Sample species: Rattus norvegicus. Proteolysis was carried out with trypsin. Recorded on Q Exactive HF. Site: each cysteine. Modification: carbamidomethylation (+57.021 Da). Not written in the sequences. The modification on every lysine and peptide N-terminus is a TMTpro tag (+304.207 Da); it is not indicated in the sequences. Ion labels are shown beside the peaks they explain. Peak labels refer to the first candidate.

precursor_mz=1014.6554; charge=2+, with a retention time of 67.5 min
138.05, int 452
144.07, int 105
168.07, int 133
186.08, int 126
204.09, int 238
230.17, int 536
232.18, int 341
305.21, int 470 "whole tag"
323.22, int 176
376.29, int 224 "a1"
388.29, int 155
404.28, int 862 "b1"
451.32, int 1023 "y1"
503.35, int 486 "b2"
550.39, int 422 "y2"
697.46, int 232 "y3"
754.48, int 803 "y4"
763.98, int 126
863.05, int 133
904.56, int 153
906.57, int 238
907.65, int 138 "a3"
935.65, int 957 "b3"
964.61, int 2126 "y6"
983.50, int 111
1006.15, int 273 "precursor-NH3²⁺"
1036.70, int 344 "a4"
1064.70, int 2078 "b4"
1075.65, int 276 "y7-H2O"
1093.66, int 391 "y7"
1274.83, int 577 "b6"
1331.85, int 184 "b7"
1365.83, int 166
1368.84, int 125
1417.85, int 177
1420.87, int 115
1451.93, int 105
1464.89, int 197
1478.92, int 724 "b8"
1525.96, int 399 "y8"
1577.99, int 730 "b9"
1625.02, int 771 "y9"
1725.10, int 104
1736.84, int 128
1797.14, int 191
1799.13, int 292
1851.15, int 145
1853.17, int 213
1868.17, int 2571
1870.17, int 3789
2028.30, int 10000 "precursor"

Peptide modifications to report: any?
No modifications to list.

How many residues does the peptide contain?
10 residues in total.

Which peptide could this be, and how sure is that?
VVKEPLGFVK
Reliability: 0.99

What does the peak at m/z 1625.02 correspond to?
What appears at m/z 1625.02 is y9, namely the last 9 residues (VKEPLGFVK), charge 1+.

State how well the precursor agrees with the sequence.
Taking 1014.6555 as the calculated m/z, the error equals -0.1 ppm.